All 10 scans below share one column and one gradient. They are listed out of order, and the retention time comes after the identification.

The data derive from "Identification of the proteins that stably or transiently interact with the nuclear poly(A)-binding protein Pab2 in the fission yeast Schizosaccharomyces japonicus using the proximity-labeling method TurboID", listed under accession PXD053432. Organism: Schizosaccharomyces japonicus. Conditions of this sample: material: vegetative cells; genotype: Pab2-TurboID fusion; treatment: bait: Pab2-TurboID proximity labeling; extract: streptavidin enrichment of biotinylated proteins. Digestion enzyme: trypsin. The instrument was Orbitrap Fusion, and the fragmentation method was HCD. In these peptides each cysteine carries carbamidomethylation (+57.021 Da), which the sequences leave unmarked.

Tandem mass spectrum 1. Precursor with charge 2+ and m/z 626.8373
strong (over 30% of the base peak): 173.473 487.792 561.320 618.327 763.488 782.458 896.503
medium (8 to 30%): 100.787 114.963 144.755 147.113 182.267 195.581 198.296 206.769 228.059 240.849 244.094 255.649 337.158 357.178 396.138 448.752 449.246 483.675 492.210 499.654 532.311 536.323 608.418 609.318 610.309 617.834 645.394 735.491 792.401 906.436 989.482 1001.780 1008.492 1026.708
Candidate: NELNHLANTVK
Estimated confidence: 0.99
Marked peaks: prec-NH3²⁺ = 618.327, y8 = 896.503, y7 = 782.458, b2 = 244.094, y5 = 532.311, b7 = 792.401, b8 = 906.436, y6 = 645.394, b9-H2O = 989.482, b3 = 357.178, y8²⁺ = 448.752, prec-H2O²⁺ = 617.834, y1 = 147.113
Recorded at 27.0 min

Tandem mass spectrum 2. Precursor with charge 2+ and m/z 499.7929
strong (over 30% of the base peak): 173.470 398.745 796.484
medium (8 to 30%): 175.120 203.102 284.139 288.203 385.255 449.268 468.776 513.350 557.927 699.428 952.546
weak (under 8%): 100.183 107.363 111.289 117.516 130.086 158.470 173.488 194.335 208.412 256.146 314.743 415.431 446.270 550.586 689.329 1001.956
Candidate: TTPWKPLR
Estimated confidence: 0.99
Marked peaks: y6²⁺ = 398.745, y6 = 796.484, y2 = 288.203, y4 = 513.350, y3 = 385.255, y5 = 699.428, y7²⁺ = 449.268, b2 = 203.102, internal PW = 284.139, y1 = 175.120, internal PW-CO = 256.146
Recorded at 25.0 min

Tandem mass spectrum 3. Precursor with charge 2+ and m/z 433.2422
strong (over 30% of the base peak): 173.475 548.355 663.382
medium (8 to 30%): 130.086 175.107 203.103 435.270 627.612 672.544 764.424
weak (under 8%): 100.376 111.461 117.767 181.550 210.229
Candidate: TTDLLFR
Estimated confidence: 0.99
Marked peaks: y5 = 663.382, y4 = 548.355, y3 = 435.270, a2 = 175.107, y6 = 764.424, b2 = 203.103
Recorded at 37.7 min

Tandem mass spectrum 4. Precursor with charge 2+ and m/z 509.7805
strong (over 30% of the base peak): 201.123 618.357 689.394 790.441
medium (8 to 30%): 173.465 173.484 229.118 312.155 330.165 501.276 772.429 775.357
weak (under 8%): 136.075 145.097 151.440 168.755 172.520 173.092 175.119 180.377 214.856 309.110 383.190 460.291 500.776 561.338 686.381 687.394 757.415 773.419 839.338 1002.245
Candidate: DITAGTLATR
Estimated confidence: 0.99
Marked peaks: y8 = 790.441, y6 = 618.357, a2 = 201.123, y7 = 689.394, b3-H2O = 312.155, b2 = 229.118, y8-H2O = 772.429, b3 = 330.165, y5 = 561.338, prec-H2O²⁺ = 500.776, y8-NH3 = 773.419, y4 = 460.291, internal TA = 173.092, internal TA-CO = 145.097, b4-H2O = 383.190, y1 = 175.119
Recorded at 27.2 min

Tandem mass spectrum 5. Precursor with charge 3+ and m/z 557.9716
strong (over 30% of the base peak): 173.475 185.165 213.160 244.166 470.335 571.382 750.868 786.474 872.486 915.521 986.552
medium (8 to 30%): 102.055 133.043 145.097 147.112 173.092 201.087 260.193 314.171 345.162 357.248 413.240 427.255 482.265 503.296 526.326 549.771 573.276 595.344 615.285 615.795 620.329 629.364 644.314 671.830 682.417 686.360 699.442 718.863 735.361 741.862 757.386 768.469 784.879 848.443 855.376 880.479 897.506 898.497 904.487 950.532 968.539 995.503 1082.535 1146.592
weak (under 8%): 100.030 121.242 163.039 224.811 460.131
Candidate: LVEALCAESQTPLIK
Estimated confidence: 0.99
Marked peaks: y7 = 786.474, y4 = 470.335, y8 = 915.521, a2 = 185.165, y5 = 571.382, b2 = 213.160, y9 = 986.552, b4 = 413.240, y6 = 699.442, y8-H2O = 897.506, b5 = 526.326, internal EA = 201.087, y9-H2O = 968.539, internal EA-CO = 173.092, y6-NH3 = 682.417, internal EAL = 314.171, y10 = 1146.592, b6 = 686.360, immonium C(cam) = 133.043, y8-NH3 = 898.497, y7-H2O = 768.469, internal ALC = 345.162, b7 = 757.386, immonium E = 102.055, y1 = 147.112, y2 = 260.193
Recorded at 42.3 min

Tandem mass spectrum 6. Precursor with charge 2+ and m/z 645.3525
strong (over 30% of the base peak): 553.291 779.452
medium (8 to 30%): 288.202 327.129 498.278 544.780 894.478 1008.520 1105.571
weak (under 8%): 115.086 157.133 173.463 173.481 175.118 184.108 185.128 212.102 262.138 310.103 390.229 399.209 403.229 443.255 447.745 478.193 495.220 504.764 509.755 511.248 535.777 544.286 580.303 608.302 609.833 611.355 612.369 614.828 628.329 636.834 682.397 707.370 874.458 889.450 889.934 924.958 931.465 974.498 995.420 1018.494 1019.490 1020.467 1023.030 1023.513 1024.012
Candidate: ALPNDPAIVSHR
Estimated confidence: 0.99
Marked peaks: y10²⁺ = 553.291, y7 = 779.452, internal PND = 327.129, y8 = 894.478, y10 = 1105.571, y9 = 1008.520, y4 = 498.278, y10-NH3²⁺ = 544.780, y3 = 399.209, internal PN = 212.102, y7²⁺ = 390.229, a2 = 157.133, y5 = 611.355, y6 = 682.397, b6 = 608.302, y11²⁺ = 609.833, y10-H2O²⁺ = 544.286, y1 = 175.118, b2 = 185.128, y8²⁺ = 447.745, y9²⁺ = 504.764, internal PNDPA = 495.220, b9-NH3 = 874.458, internal PN-CO = 184.108, b5 = 511.248, prec-NH3²⁺ = 636.834
Recorded at 25.8 min

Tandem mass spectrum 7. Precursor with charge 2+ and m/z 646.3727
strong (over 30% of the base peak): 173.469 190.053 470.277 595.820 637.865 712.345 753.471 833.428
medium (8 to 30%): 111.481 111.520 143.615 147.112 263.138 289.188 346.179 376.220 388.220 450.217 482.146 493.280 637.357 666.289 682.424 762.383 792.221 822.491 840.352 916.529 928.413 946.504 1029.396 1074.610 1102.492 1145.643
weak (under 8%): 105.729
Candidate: RVVDLVAYSAAK
Estimated confidence: 0.99
Marked peaks: b7 = 753.471, b4 = 470.277, prec-NH3²⁺ = 637.865, b11 = 1145.643, b8 = 916.529, y4 = 376.220, b6 = 682.424, b10 = 1074.610, prec-H2O²⁺ = 637.357, b9-H2O²⁺ = 493.280, y1 = 147.112, y3 = 289.188
Recorded at 32.8 min

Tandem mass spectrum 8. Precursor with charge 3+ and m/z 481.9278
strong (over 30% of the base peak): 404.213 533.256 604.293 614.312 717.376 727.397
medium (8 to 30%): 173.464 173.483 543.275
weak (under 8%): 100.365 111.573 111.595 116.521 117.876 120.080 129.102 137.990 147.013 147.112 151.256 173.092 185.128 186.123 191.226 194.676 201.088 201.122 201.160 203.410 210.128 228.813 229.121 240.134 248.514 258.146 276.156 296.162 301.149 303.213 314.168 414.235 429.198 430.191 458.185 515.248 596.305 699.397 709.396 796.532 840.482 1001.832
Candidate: GKDLEALIAEGAEK
Estimated confidence: 0.99
Marked peaks: y6 = 604.293, b7 = 727.397, y7 = 717.376, b6 = 614.312, y5 = 533.256, y4 = 404.213, b5 = 543.275, y2 = 276.156, a7 = 699.397, b8 = 840.482, b6-H2O = 596.305, b3 = 301.149, y5-H2O = 515.248, y1-H2O = 129.102, internal DLEA = 429.198, y1 = 147.112, internal EA = 201.088, b4 = 414.235, y2-H2O = 258.146, internal LEA = 314.168, internal AL = 185.128, b2 = 186.123, internal LEA-H2O = 296.162, internal EA-CO = 173.092
Recorded at 40.8 min

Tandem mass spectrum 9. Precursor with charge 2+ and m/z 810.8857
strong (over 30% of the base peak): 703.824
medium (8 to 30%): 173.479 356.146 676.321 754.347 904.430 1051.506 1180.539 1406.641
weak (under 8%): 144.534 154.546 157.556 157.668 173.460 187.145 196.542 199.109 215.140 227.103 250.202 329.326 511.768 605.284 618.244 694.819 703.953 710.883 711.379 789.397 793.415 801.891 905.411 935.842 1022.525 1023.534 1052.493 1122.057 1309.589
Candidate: ITPEEFDIAAEEEK
Estimated confidence: 0.99
Marked peaks: y12²⁺ = 703.824, y10 = 1180.539, y9 = 1051.506, y8 = 904.430, y6 = 676.321, y12 = 1406.641, y13²⁺ = 754.347, internal PEE = 356.146, y12-H2O²⁺ = 694.819, internal PE = 227.103, a2 = 187.145, y11 = 1309.589, y7 = 789.397, prec-H2O²⁺ = 801.891, internal PEEFD = 618.244, b2 = 215.140, y5 = 605.284, internal TP = 199.109
Recorded at 42.3 min

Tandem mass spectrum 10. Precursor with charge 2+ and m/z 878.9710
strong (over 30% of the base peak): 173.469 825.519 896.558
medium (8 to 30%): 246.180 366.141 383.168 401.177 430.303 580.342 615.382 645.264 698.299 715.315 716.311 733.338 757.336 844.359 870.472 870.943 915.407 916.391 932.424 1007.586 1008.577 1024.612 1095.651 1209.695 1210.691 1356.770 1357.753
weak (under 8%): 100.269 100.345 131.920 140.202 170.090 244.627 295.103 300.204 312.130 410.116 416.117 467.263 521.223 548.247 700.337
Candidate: SAGGGAFNAQAPLGQAIVK
Estimated confidence: 0.99
Marked peaks: y8 = 825.519, y9 = 896.558, y11 = 1095.651, y10 = 1024.612, y12 isotope = 1210.691, y12 = 1209.695, b6-H2O = 383.168, y6 = 615.382, y10-NH3 = 1007.586, b11 = 932.424, y2 = 246.180, b10-NH3 = 844.359, b9-H2O = 715.315, b6 = 401.177, y4 = 430.303, y13 = 1356.770, internal PLGQAI = 580.342, b8-NH3 = 645.264, b7 = 548.247, internal PLGQA = 467.263, b5-H2O = 312.130
Recorded at 40.9 min